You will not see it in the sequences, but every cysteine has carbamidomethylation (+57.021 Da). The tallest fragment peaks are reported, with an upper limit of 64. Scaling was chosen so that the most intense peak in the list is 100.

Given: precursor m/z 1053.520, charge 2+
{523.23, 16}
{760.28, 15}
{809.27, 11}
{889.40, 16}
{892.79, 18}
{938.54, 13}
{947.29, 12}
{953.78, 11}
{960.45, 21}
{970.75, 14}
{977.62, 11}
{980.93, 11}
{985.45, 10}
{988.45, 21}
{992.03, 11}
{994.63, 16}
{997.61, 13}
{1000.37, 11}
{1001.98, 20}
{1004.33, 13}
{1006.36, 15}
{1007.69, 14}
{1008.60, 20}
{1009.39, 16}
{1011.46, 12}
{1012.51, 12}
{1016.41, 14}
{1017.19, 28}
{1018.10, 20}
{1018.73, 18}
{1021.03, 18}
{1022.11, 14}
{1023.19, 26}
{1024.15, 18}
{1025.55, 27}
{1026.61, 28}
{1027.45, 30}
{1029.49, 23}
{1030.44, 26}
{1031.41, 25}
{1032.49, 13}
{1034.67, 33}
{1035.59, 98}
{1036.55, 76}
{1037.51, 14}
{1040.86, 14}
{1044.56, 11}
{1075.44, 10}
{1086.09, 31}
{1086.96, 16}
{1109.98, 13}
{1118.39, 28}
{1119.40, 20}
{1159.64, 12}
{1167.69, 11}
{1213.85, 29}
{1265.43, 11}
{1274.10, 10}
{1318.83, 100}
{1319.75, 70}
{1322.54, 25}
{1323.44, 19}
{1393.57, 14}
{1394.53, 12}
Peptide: AELLSQAAGFSAAEIEDVER - 0.90
Modifications: none | Chemical formula: C90H144N24O34 | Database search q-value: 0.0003 | Neutral mass: 2105.025 Da | Order taken from the database: A1-A7, I15-R20
Peaks accounted for:
y6 760.28
y7 889.40
y8 960.45
b10 988.45
y9 1031.41
y9 13C 1032.49
prec-H2O++ 1044.56
b11 1075.44
y10 1118.39
y10 13C 1119.40
y11 1265.43
y12 1322.54
y12 13C 1323.44
y13 1393.57
y13 13C 1394.53

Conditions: Digestion was done with trypsin. Spectra were acquired by CID fragmentation. Fragment masses are of low resolution, good to about 0.5 m/z.